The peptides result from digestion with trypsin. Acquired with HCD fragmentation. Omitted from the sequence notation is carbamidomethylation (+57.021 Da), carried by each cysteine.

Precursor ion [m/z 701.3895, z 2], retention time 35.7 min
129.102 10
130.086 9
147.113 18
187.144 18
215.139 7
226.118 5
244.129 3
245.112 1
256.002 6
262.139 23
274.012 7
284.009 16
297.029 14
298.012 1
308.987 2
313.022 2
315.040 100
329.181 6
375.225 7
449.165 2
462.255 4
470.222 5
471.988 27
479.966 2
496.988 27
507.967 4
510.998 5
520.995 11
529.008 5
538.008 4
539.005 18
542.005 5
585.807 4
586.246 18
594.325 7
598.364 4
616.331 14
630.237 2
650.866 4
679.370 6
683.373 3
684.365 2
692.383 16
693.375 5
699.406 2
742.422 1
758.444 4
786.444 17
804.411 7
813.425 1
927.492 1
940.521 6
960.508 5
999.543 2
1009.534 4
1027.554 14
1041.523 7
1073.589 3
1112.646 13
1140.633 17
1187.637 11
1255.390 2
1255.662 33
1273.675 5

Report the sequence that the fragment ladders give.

The precursor at m/z 701.3895 with charge 2+ has a neutral mass of 1400.764 Da.

y series, C-terminal residue first, counted from water plus a proton (19.018):
y1 147.113: +128.095 = K
y2 262.139: +115.026 = D
y3 375.225: +113.086 = L/I
y4 462.255: +87.030 = S
y6 616.331: +154.076 = a gap consistent with G + P
y8 804.411: +188.080 = a gap consistent with G + M, or S + T
y9 960.508: +156.097 = R
y10 1073.589: +113.081 = L/I
y11 1187.637: +114.048 = N
End of the y ladder to MH+: 214.13 = a gap consistent with L/I + T

b series, N-terminal residue first, counted from a proton (1.007):
b2 215.139: +214.132 = a gap consistent with L/I + T
b3 329.181: +114.042 = N
b5 598.364: +269.183 = a gap consistent with L/I + R
b6 699.406: +101.042 = T
b7 786.444: +87.038 = S
b9 940.521: +154.077 = a gap consistent with G + P
b10 1027.554: +87.033 = S
b11 1140.633: +113.079 = L/I
b12 1255.662: +115.029 = D
The gap from the last b ion to the whole peptide (MH+, less water) is 128.10, which corresponds to K

Together the steps give [gap 214.132]NLRTS[gap 154.077]SLDK, with each open stretch written as its mass. L = Leu or Ile.

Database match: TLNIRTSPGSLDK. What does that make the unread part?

TL accounts for the 214.132 gap (calc. 214.132).
PG accounts for the 154.077 gap (calc. 154.074).
Total: 1400.762 Da calculated, 1400.764 Da from the precursor.

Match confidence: 0.99
Fragment assignments: y1-H2O 129.102, y1-NH3 130.086, y1 147.113, a2 187.144, b2 215.139, y2-H2O 244.129, y2-NH3 245.112, y2 262.139, b3 329.181, y3 375.225, y4 462.255, PGSLD internal 470.222, y11-NH3^2 585.807, y11^2 594.325, b5 598.364, y6 616.331, y12^2 650.866, parent-H2O^2 692.383, b6 699.406, b7 786.444, y8 804.411, b9 940.521, y9 960.508, b10-H2O 1009.534, b10 1027.554, y10 1073.589, a11 1112.646, b11 1140.633, y11 1187.637, b12 1255.662